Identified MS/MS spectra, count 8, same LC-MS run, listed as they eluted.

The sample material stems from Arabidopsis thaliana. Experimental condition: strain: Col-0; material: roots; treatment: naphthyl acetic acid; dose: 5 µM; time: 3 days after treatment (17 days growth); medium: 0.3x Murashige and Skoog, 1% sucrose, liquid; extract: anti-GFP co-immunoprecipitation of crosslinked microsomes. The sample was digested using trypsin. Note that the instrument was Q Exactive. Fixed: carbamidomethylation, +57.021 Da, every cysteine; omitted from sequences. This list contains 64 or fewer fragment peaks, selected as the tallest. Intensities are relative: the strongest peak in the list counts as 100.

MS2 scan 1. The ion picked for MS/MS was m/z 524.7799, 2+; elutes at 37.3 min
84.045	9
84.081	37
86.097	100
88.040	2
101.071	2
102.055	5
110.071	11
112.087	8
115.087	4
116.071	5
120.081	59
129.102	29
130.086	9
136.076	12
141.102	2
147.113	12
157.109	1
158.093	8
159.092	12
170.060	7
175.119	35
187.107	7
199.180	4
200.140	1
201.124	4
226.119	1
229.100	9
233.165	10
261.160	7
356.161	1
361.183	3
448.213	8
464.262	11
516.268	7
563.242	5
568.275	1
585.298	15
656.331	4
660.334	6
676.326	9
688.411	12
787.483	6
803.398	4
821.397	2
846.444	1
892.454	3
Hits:
  RAELDAFAR: very strong
Annotated peaks: 175.119 (y1 +R), 464.262 (y4 +AFA), 892.454 (y8), 585.298 (b5), 656.331 (b6 +A), 803.398 (b7 +F), 157.109 (y1-H2O), 158.093 (y1-NH3), 568.275 (b5-NH3), 516.268 (precursor-NH3^2), 84.045 (E-H2O immonium), 86.097 (L/I immonium), 88.040 (D immonium), 102.055 (E immonium), 112.087 (R-NH3 immonium), 120.081 (F immonium)

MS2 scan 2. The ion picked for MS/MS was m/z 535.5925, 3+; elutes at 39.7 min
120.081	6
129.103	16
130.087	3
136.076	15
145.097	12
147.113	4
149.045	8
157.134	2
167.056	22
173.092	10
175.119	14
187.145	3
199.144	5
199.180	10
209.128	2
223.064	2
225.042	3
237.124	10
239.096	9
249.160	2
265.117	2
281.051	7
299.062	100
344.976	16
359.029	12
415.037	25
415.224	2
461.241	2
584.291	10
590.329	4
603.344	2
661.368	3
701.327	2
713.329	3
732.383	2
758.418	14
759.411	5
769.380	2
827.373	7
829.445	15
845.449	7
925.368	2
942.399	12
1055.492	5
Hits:
  TALTYIDNEGNTHR: very strong
Annotated peaks: 175.119 (y1 +R), 584.291 (y5), 713.329 (y6 +E), 827.373 (y7 +N), 942.399 (y8 +D), 1055.492 (y9 +I), 173.092 (b2 +TA), 925.368 (y8-NH3), 145.097 (a2), 136.076 (Y immonium)

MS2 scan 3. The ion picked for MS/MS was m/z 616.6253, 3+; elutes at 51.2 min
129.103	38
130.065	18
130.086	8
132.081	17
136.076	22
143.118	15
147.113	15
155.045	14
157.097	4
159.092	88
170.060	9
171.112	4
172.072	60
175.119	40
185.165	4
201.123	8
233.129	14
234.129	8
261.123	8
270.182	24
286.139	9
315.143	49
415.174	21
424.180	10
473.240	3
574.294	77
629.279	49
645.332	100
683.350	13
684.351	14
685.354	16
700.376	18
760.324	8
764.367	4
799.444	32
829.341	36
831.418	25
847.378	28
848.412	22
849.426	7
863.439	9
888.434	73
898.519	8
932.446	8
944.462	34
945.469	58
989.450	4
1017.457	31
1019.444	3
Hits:
  HRGYDMSLGWAGNVER: very strong
Annotated peaks: 175.119 (y1 +R), 574.294 (y5), 645.332 (y6 +A), 831.418 (y7 +W), 888.434 (y8 +G), 629.279 (b5), 315.143 (b5^2), 760.324 (b6 +M), 424.180 (b7^2 +S), 1017.457 (b9 +LG), 829.341 (b7-H2O), 415.174 (b7-H2O^2), 143.118 (internal LG-CO), 171.112 (internal LG), 172.072 (internal GN), 201.123 (internal SL), 136.076 (Y immonium), 159.092 (W immonium)

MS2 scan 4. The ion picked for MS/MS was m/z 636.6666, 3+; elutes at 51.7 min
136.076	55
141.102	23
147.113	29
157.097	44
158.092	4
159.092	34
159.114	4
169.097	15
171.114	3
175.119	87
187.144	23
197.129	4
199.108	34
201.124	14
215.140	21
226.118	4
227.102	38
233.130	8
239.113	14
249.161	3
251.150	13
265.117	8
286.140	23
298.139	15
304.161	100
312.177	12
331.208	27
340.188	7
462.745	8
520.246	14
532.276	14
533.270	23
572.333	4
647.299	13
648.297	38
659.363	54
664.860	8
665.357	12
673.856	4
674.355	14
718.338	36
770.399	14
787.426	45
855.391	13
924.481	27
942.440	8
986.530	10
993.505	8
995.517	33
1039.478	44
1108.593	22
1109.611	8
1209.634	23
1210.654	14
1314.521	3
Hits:
  GVEYLHTLAHQSFIHR: very strong
Annotated peaks: 175.119 (y1 +R), 312.177 (y2 +H), 572.333 (y4 +FI), 659.363 (y5 +S), 787.426 (y6 +Q), 924.481 (y7 +H), 462.745 (y7^2), 995.517 (y8 +A), 1108.593 (y9 +L), 673.856 (y11^2 +HT), 157.097 (b2 +GV), 286.140 (b3 +E), 158.092 (y1-NH3), 770.399 (y6-NH3), 187.144 (internal TL-CO), 197.129 (internal TL-H2O), 215.140 (internal TL), 239.113 (internal HT), 251.150 (internal LH), 136.076 (Y immonium)

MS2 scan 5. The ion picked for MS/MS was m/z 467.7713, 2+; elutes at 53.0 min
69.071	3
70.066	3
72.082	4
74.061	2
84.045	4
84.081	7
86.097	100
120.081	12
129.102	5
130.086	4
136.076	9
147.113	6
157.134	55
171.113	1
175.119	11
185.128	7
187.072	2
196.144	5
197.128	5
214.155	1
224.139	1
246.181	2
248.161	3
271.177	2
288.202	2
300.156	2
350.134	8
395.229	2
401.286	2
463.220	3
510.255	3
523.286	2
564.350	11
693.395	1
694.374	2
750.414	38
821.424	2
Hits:
  AIGEYLIR: very strong
Annotated peaks: 175.119 (y1 +R), 288.202 (y2 +I), 401.286 (y3 +L), 564.350 (y4 +Y), 693.395 (y5 +E), 750.414 (y6 +G), 185.128 (b2 +AI), 271.177 (y2-NH3), 224.139 (b3-H2O), 157.134 (a2), 214.155 (a3), 171.113 (internal IG), 187.072 (internal GE), 300.156 (internal IGE), 350.134 (internal GEY), 463.220 (internal IGEY), 84.045 (E-H2O immonium), 86.097 (L/I immonium), 136.076 (Y immonium)

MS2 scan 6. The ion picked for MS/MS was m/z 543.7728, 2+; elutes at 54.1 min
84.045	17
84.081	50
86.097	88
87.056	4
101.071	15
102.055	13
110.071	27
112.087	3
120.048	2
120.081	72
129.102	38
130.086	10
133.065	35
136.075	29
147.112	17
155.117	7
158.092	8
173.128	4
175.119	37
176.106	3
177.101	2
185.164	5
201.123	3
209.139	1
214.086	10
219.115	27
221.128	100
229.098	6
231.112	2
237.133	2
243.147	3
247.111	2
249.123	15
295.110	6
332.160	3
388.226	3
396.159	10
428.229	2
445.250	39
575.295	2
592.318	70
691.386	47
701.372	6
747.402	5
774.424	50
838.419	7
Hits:
  TFM[+15.9949]VFGGGVR: very strong
Annotated peaks: 175.119 (y1 +R), 388.226 (y4 +GGV), 445.250 (y5 +G), 592.318 (y6 +F), 691.386 (y7 +V), 838.419 (y8 +M[+15.9949]), 249.123 (b2 +TF), 396.159 (b3 +M[+15.9949]), 158.092 (y1-NH3), 428.229 (y5-NH3), 575.295 (y6-NH3), 774.424 (y8-CH4SO), 231.112 (b2-H2O), 332.160 (b3-CH4SO), 221.128 (a2), 219.115 (internal M[+15.9949]V-CO), 247.111 (internal M[+15.9949]V), 295.110 (internal FM[+15.9949]), 112.087 (R-NH3 immonium), 120.081 (F immonium)

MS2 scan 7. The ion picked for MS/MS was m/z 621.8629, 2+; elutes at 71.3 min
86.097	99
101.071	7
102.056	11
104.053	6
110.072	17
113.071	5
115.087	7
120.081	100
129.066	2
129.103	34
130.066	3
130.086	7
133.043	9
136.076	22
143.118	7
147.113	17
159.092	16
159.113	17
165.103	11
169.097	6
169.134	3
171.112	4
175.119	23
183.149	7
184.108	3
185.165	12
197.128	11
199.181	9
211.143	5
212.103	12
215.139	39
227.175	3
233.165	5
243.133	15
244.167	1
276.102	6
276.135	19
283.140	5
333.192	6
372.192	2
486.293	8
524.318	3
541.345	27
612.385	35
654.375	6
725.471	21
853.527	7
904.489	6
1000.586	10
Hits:
  EIFQLAPVGIR: very strong
Annotated peaks: 175.119 (y1 +R), 541.345 (y5), 612.385 (y6 +A), 725.471 (y7 +L), 853.527 (y8 +Q), 1000.586 (y9 +F), 243.133 (b2 +EI), 524.318 (y5-NH3), 372.192 (b3-H2O), 102.056 (a1), 215.139 (a2), 143.118 (internal GI-CO), 169.097 (internal AP), 169.134 (internal PV-CO), 171.112 (internal GI), 197.128 (internal PV), 276.135 (internal FQ), 86.097 (L/I immonium), 101.071 (Q immonium), 120.081 (F immonium)

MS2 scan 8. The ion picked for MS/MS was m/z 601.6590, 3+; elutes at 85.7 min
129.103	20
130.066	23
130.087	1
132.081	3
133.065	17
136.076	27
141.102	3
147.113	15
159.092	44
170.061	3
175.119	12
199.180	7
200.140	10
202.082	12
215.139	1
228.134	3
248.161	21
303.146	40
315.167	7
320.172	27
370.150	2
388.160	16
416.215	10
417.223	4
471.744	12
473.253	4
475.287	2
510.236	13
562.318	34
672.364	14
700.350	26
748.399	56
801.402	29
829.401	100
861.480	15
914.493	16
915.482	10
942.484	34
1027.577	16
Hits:
  YRPPWELLWSNITK: very strong
Annotated peaks: 147.113 (y1 +K), 248.161 (y2 +T), 475.287 (y4 +NI), 562.318 (y5 +S), 748.399 (y6 +W), 861.480 (y7 +L), 320.172 (b2 +YR), 417.223 (b3 +P), 700.350 (b5 +PW), 829.401 (b6 +E), 942.484 (b7 +L), 471.744 (b7^2), 129.103 (y1-H2O), 130.087 (y1-NH3), 303.146 (b2-NH3), 672.364 (a5), 801.402 (a6), 914.493 (a7), 200.140 (internal NI-CO), 202.082 (internal SN), 215.139 (internal IT), 228.134 (internal NI), 315.167 (internal SNI), 370.150 (internal WSN-H2O), 388.160 (internal WSN), 416.215 (internal SNIT), 510.236 (internal PPWE), 136.076 (Y immonium), 159.092 (W immonium)